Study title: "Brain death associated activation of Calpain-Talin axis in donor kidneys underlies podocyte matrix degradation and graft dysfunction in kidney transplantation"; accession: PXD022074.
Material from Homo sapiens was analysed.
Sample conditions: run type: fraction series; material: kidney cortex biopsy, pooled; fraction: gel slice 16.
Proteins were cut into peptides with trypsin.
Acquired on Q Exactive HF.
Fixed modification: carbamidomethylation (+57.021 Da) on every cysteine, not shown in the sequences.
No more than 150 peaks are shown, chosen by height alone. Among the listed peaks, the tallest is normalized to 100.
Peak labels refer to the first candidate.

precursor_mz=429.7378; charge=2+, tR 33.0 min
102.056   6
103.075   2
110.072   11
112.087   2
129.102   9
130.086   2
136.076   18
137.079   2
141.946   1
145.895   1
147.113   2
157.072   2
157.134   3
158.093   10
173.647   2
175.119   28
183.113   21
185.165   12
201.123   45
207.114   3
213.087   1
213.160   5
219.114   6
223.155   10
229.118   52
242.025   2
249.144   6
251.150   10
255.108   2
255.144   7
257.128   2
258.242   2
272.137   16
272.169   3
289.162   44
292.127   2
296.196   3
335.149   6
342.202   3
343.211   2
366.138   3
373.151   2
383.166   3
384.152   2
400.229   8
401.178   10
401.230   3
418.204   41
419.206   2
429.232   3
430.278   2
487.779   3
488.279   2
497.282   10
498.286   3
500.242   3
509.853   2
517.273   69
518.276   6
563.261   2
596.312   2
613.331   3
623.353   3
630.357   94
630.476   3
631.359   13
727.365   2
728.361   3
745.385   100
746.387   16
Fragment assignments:
- E immonium, 102.056
- R-NH3 immonium, 112.087
- y1-NH3, 158.093
- y1, 175.119
- internal-IV-CO, 185.165
- a2, 201.123
- internal-IV, 213.160
- b2, 229.118
- y2-NH3, 272.137
- y2, 289.162
- b3, 342.202
- y3-NH3, 401.178
- y3, 418.204
- y3 13C, 419.206
- y4-NH3, 500.242
- y4, 517.273
- y4 13C, 518.276
- y5-NH3, 613.331
- y5, 630.357
- y5 13C, 631.359
- y6-NH3, 728.361
- y6, 745.385
- y6 13C, 746.387
Interpretation: IDIVENR (0.99)
Modifications: none
Precursor mass error: +0.4 ppm
Explained intensity: 74%
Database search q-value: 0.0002
Organism: Homo sapiens
Neutral mass: 857.461 Da
Residues the ladder does not order: none